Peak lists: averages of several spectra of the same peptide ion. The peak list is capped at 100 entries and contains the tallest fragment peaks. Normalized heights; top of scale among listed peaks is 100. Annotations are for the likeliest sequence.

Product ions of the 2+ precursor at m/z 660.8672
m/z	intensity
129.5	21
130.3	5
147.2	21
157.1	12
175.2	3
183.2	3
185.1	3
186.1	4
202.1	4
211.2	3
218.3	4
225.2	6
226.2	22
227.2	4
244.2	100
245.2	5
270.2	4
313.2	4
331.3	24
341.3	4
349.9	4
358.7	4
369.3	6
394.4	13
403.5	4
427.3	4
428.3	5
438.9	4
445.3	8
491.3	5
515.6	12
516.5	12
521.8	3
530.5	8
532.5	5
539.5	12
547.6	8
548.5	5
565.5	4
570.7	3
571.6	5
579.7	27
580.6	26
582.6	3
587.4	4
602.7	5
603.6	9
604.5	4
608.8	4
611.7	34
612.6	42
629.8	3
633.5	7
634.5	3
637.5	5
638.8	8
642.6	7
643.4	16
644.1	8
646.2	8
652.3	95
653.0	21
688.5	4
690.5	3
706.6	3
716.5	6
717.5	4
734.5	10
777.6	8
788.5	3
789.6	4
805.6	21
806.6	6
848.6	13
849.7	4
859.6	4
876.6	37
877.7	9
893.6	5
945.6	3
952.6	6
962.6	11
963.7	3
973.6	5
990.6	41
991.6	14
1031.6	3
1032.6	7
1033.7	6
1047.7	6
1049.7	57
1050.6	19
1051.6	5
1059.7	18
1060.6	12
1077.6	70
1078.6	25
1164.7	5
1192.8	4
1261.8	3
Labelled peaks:
147.2: y(1) +K
244.2: y(2) +P
331.3: y(3) +S
445.3: y(4) +N
587.4: y(6) +AA
688.5: y(7) +T
952.6: y(9) +YT
1164.7: y(11) +LV
270.2: b(2) +RL
369.3: b(3) +V
532.5: b(4) +Y
633.5: b(5) +T
734.5: b(6) +T
805.6: b(7) +A
876.6: b(8) +A
990.6: b(9) +N
1077.6: b(10) +S
539.5: b(10)++
226.2: y(2)-H2O
313.2: y(3)-H2O
427.3: y(4)-H2O
428.3: y(4)-NH3
716.5: b(6)-H2O
788.5: b(7)-NH3
973.6: b(9)-NH3
1059.7: b(10)-H2O
341.3: a(3)
962.6: a(9)
1049.7: a(10)
652.3: precursor-H2O++
634.5: b(5) iso1
806.6: b(7) iso1
877.7: b(8) iso1
991.6: b(9) iso1
1078.6: b(10) iso1
Sequence: RLVYTTAANSPK
Confidence in the match: very high, 99%
Molecular formula: C58H97N17O18; Calculated mass: 1319.7197 Da; Share of listed intensity explained: 57%; Bonds covered: 11 of 11; Order not fixed by the main ion series: none

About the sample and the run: Source species: Zea mays. Fragmentation mode: HCD. Fragment m/z values are accurate only to about 0.5.